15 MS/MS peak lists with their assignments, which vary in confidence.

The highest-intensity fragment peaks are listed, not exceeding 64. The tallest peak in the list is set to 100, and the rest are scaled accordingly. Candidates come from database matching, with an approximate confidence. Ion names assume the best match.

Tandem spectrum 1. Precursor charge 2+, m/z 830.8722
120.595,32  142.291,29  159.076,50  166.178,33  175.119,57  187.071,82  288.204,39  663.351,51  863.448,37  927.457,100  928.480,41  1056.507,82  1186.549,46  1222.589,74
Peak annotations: {"175.119": "y(1)", "288.204": "y(2)", "663.351": "y(5)", "927.457": "y(7)", "1056.507": "y(8)", "187.071": "b(2)", "1222.589": "y(10)-CH4SO", "159.076": "a(2)"}
Assignment: DASTTEETYM(ox)EVIR (strong)

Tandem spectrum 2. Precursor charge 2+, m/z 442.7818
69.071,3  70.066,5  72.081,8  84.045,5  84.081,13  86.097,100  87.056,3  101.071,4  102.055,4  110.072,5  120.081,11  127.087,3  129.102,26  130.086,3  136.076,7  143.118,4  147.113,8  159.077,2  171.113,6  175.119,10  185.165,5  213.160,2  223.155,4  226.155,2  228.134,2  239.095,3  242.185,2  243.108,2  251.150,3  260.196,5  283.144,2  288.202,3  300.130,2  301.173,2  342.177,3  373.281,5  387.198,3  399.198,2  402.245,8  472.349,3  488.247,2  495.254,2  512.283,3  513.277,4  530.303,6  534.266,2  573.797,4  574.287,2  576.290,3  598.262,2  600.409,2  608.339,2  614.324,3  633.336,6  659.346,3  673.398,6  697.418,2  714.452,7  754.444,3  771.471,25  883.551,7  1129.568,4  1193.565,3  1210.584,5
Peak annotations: {"147.113": "y(1)", "260.196": "y(2)", "373.281": "y(3)", "472.349": "y(4)", "600.409": "y(5)", "714.452": "y(6)", "771.471": "y(7)", "171.113": "b(2)", "512.283": "b(5)", "129.102": "y(1)-H2O", "130.086": "y(1)-NH3", "242.185": "y(2)-H2O", "697.418": "y(6)-NH3", "754.444": "y(7)-NH3", "495.254": "b(5)-NH3", "608.339": "b(6)-NH3", "143.118": "a(2)", "185.165": "internal VL-CO", "213.160": "internal VL", "228.134": "internal QV", "243.108": "internal NQ", "300.130": "internal GNQ", "342.177": "internal NQV", "399.198": "internal GNQV", "72.081": "imm(V)", "84.045": "imm(Q-NH3)", "84.081": "imm(K-NH3)", "86.097": "imm(L/I)", "87.056": "imm(N)", "101.071": "imm(Q)"}
Assignment: LGNQVLLK (very strong)

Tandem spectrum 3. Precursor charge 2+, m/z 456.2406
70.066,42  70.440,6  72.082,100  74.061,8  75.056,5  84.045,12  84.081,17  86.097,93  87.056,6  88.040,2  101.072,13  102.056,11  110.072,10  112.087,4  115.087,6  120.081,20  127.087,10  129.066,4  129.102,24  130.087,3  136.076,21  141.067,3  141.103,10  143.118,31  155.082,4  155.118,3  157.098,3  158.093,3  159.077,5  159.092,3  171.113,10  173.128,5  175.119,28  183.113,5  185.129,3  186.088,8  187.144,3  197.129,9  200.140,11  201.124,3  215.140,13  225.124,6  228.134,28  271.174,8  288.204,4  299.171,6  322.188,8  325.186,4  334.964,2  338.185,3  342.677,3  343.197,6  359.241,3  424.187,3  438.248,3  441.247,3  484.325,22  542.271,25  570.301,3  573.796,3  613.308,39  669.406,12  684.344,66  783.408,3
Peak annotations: {"175.119": "y(1)", "338.185": "y(2)", "542.271": "y(4)", "613.308": "y(5)", "684.344": "y(6)", "342.677": "y(6)²⁺", "783.408": "y(7)", "129.066": "b(2)", "228.134": "b(3)", "299.171": "b(4)", "158.093": "y(1)-NH3", "101.072": "a(2)", "200.140": "a(3)", "271.174": "a(4)", "129.102": "internal GV-CO", "143.118": "internal VA-CO", "157.098": "internal GV", "171.113": "internal VA", "72.082": "imm(V)", "112.087": "imm(R-NH3)", "120.081": "imm(F)", "136.076": "imm(Y)"}
Assignment: AGVAAGFYR (very strong)

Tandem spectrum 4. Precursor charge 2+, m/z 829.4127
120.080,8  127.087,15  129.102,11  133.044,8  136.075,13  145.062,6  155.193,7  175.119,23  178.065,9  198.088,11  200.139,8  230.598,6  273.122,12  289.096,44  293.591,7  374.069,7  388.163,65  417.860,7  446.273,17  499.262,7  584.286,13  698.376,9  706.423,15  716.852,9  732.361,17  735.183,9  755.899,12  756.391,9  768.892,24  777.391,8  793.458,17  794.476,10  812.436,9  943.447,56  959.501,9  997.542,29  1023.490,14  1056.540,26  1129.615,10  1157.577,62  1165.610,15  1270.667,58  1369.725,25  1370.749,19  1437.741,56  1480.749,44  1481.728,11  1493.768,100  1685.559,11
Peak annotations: {"175.119": "y(1)", "943.447": "y(9)", "1056.540": "y(10)", "1157.577": "y(11)", "1270.667": "y(12)", "1369.725": "y(13)", "289.096": "b(2)", "388.163": "b(3)", "1480.749": "y(14)-NH3", "584.286": "b(5)-H2O", "133.044": "a(1)"}
Assignment: C(cam)QVITLGEEVAGPER (strong)

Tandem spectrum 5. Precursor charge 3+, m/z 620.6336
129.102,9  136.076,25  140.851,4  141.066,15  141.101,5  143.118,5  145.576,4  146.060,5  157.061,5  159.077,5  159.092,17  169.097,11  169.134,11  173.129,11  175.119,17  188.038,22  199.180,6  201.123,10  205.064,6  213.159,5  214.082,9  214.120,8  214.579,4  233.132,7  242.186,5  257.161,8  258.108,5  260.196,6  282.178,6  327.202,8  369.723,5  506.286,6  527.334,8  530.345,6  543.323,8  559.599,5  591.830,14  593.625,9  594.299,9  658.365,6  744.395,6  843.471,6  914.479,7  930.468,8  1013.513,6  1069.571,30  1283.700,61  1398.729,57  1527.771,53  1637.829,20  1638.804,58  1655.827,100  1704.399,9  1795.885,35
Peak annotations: {"175.119": "y(1)", "1069.571": "y(9)", "591.830": "y(10)²⁺", "1283.700": "y(11)", "1398.729": "y(12)", "1527.771": "y(13)", "1655.827": "y(14)", "205.064": "b(2)", "1637.829": "y(14)-H2O", "1638.804": "y(14)-NH3", "141.066": "b(2)-CH4SO", "258.108": "internal QE", "159.092": "imm(W)"}
Assignment: GM(ox)QEDTLGPWFRPGPR (strong)

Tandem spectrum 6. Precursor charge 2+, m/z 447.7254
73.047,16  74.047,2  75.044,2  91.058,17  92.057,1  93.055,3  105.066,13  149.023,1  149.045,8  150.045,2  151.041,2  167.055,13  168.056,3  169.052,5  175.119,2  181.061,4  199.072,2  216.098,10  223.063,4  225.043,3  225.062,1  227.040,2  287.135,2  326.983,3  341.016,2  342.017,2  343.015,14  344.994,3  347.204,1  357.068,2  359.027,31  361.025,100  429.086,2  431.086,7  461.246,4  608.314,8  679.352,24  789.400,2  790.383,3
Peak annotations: {"175.119": "y(1)", "347.204": "y(3)", "461.246": "y(4)", "608.314": "y(5)", "679.352": "y(6)", "216.098": "b(2)", "287.135": "b(3)", "789.400": "y(7)-H2O", "790.383": "y(7)-NH3", "199.072": "b(2)-NH3"}
Assignment: SQAFNTAR (very strong)

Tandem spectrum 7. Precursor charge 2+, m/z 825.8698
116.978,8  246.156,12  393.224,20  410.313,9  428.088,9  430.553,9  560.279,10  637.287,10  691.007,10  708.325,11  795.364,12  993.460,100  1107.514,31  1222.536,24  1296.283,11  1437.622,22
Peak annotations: {"246.156": "y(2)", "393.224": "y(3)", "637.287": "y(5)", "708.325": "y(6)", "795.364": "y(7)", "993.460": "y(9)", "1107.514": "y(10)", "1222.536": "y(11)", "1437.622": "y(13)"}
Assignment: AAASQDNPTSAEDFAR (very strong)

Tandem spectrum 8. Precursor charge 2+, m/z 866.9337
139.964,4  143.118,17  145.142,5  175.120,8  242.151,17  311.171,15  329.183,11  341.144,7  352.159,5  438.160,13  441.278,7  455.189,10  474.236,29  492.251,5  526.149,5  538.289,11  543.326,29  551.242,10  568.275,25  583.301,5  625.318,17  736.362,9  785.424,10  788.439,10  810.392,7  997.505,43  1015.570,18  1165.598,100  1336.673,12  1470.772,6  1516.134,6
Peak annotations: {"175.120": "y(1)", "785.424": "y(7)", "997.505": "y(9)", "1165.598": "y(11)", "583.301": "y(11)²⁺", "1336.673": "y(13)", "810.392": "y(16)²⁺", "568.275": "b(6)", "736.362": "b(8)", "551.242": "b(6)-NH3", "341.144": "internal PADG", "455.189": "internal PADGN"}
Assignment: LPADGNPAPDVSHSTVR (strong)

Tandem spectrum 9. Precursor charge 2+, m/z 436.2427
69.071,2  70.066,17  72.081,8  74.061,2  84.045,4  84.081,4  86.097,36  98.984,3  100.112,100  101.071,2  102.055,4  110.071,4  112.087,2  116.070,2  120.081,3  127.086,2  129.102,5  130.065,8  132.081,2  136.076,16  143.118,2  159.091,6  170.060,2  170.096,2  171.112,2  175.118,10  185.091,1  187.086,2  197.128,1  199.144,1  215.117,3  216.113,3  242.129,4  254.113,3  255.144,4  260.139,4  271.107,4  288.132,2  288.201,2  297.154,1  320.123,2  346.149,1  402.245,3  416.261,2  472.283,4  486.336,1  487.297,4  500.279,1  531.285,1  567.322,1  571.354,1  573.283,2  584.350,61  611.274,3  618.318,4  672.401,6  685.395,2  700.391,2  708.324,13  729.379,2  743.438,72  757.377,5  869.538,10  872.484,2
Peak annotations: {"175.118": "y(1)", "288.201": "y(2)", "416.261": "y(3)", "487.297": "y(4)", "584.350": "y(5)", "685.395": "y(6)", "288.132": "b(2)", "567.322": "y(5)-NH3", "260.139": "a(2)", "297.154": "internal PAQ", "70.066": "imm(P)", "74.061": "imm(T)", "84.045": "imm(Q-NH3)", "86.097": "imm(L/I)", "101.071": "imm(Q)", "112.087": "imm(R-NH3)", "159.091": "imm(W)"}
Assignment: WTPAQLR (very strong)

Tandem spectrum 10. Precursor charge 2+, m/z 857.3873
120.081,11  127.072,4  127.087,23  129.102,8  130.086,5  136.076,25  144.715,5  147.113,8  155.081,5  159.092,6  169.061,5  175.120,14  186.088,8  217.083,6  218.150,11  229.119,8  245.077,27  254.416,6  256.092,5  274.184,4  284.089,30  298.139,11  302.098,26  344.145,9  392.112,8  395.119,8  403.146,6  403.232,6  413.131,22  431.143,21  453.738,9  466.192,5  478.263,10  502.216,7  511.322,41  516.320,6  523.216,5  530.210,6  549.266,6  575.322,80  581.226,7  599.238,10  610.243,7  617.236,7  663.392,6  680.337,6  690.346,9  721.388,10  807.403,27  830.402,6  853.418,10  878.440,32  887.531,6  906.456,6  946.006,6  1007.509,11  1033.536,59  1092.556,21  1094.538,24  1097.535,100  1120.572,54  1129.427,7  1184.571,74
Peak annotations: {"147.113": "y(1)", "218.150": "y(2)", "478.263": "y(4)", "575.322": "y(5)", "690.346": "y(6)", "853.418": "y(7)", "1097.535": "y(9)", "549.266": "y(9)²⁺", "1184.571": "y(10)", "302.098": "b(3)", "431.143": "b(4)", "530.210": "b(5)", "617.236": "b(6)", "129.102": "y(1)-H2O", "130.086": "y(1)-NH3", "511.322": "y(5)-CH4SO", "1033.536": "y(9)-CH4SO", "1120.572": "y(10)-CH4SO", "169.061": "b(2)-H2O", "284.089": "b(3)-H2O", "413.131": "b(4)-H2O", "599.238": "b(6)-H2O", "403.146": "a(4)", "502.216": "a(5)", "217.083": "internal DE-CO", "229.119": "internal EV", "245.077": "internal DE", "344.145": "internal DEV", "523.216": "internal PFYD", "120.081": "imm(F)", "136.076": "imm(Y)"}
Assignment: EGDEVSPFYDPM(ox)LAK (very strong)

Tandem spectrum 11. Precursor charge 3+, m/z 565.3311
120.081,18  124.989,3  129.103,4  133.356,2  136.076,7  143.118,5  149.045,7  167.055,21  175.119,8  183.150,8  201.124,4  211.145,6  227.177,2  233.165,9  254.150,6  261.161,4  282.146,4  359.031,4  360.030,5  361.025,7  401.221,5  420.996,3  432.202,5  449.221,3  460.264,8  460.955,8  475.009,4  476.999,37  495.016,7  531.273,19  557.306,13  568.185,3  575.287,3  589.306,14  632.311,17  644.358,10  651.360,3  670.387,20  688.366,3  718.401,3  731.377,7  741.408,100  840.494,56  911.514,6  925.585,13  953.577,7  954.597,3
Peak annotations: {"175.119": "y(1)", "432.202": "y(3)", "531.273": "y(4)", "644.358": "y(5)", "741.408": "y(6)", "911.514": "y(8)", "557.306": "b(5)", "670.387": "b(6)", "840.494": "b(8)", "953.577": "b(9)", "925.585": "a(9)", "183.150": "internal LP-CO", "211.145": "internal LP", "227.177": "internal LL"}
Assignment: RTLADLLGLPLVC(cam)PR (very strong)

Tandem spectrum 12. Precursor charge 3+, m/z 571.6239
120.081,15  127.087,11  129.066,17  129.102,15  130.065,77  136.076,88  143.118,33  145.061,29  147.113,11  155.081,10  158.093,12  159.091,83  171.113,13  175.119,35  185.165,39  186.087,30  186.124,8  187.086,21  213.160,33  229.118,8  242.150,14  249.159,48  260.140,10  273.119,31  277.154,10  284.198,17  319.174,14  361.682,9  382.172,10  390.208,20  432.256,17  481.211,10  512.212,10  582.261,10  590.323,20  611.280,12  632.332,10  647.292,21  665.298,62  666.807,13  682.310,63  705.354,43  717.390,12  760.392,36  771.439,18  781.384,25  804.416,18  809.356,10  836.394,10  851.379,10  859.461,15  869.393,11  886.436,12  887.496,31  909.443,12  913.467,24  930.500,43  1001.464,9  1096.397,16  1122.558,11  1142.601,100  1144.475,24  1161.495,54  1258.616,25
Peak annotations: {"175.119": "y(1)", "319.174": "y(3)", "390.208": "y(4)", "590.323": "y(6)", "705.354": "y(7)", "804.416": "y(8)", "512.212": "b(5)", "611.280": "b(6)", "682.310": "b(7)", "781.384": "b(8)", "909.443": "b(9)", "158.093": "y(1)-NH3"}
Assignment: SSEHAVAVQVDSLAGSR (very strong)

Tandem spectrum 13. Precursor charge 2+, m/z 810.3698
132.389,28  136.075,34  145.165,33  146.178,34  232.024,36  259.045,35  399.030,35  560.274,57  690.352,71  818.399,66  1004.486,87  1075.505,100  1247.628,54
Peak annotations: {"690.352": "y(6)", "818.399": "y(7)", "1004.486": "y(8)", "1075.505": "y(9)"}
Assignment: TADAGEAWQVETEGR (strong)

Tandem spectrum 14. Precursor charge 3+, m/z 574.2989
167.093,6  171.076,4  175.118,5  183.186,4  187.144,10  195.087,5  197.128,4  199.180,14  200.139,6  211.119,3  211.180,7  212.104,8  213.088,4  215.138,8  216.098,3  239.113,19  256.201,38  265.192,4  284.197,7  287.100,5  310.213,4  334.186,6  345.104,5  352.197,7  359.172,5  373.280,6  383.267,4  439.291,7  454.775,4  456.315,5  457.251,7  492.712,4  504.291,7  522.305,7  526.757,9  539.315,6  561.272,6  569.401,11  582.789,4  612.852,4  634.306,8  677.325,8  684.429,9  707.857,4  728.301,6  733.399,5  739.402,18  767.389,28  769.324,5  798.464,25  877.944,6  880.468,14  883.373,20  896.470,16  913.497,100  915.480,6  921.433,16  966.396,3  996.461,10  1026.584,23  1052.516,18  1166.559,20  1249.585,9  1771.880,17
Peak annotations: {"175.118": "y(1)", "798.464": "b(7)", "913.497": "b(8)", "457.251": "b(8)²⁺", "334.186": "b(6)-H2O²⁺", "896.470": "b(8)-NH3", "215.138": "a(2)"}
Assignment: ELNKSLLDC(cam)M(ox)RAVR (weak)

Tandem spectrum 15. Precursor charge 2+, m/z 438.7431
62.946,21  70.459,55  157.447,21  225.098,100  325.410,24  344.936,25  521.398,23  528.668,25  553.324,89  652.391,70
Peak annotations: {"553.324": "y(4)", "652.391": "y(5)", "225.098": "b(2)"}
Assignment: SHVHQLR (strong)

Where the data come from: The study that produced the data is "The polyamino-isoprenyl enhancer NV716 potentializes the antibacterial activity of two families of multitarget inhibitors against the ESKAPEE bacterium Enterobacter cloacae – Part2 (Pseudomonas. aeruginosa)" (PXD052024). The specimen is from Pseudomonas aeruginosa BWHPSA046. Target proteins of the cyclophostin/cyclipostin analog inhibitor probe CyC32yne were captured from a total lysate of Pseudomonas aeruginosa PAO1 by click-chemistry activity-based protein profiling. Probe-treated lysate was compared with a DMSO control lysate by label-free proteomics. The protease used was trypsin. Acquisition was done on Q Exactive Plus. Note that fragments of known charge are reported as if singly charged.